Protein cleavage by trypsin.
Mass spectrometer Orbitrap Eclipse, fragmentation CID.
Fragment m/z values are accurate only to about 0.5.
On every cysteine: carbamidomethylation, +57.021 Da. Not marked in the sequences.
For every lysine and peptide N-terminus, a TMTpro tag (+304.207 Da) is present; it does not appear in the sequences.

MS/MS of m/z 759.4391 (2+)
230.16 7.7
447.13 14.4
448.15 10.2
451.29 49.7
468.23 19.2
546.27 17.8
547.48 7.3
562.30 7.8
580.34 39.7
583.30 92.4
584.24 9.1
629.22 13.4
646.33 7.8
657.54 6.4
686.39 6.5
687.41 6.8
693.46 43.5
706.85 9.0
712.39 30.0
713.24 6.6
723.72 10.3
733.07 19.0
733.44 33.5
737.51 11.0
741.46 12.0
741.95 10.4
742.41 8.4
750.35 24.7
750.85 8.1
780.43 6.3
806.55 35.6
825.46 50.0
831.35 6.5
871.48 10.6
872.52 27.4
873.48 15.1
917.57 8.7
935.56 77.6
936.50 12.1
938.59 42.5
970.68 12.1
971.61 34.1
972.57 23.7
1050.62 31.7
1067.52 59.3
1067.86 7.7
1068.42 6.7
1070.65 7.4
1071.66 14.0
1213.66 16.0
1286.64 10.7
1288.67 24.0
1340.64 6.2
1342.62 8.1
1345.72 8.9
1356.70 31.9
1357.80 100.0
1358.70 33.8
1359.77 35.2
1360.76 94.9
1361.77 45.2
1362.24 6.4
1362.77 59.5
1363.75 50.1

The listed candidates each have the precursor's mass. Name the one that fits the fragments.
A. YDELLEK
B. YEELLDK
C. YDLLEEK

A, namely YDELLEK.

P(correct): 99%
Fragment annotation: 451.29 [y1]; 580.34 [y2]; 693.46 [y3]; 806.55 [y4]; 935.56 [y5]; 1050.62 [y6]; 468.23 [b1]; 583.30 [b2]; 712.39 [b3]; 825.46 [b4]; 938.59 [b5]; 1067.52 [b6]; 562.30 [y2-18]; 917.57 [y5-18]; 750.35 [parent-18^2]; 584.24 [b2 13C]; 713.24 [b3 13C]; 936.50 [y5 13C]